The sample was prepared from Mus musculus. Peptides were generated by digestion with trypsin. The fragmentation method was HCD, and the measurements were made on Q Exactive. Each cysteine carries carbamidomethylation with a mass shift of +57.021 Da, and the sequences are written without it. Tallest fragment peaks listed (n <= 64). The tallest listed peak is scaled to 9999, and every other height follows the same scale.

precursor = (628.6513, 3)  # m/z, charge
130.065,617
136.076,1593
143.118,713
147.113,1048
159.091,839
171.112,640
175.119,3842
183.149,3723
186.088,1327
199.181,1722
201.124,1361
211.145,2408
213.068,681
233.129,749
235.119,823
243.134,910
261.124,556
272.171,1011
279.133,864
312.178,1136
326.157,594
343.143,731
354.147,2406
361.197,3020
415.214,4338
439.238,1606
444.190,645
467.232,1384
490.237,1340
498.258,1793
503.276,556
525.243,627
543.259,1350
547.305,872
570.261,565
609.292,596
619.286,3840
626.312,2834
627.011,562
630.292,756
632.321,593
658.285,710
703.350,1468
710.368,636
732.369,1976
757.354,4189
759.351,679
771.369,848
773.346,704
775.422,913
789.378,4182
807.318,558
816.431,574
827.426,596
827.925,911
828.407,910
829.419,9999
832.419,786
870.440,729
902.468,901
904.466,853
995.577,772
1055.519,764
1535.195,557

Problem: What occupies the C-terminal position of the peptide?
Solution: R, arginine.

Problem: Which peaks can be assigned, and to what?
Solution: 175.119: y1 +R, 361.197: y2 +W, 490.237: y3 +E, 619.286: y4 +E, 732.369: y5 +I, 829.419: y6 +P, 415.214: y6^2, 543.259: b5, 757.354: b7 +VD, 870.440: b8 +L, 1055.519: b10 +GQ, 525.243: b5-H2O, 343.143: internal-PMN, 444.190: internal-PMNT, 658.285: internal-PMNTVD, 159.091: immonium W

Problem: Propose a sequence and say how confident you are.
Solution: VPMNTVDLGQPIEEWR (very strong)

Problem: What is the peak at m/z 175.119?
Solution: m/z 175.119 is identified as y1, representing the last residue (R), charge 1+.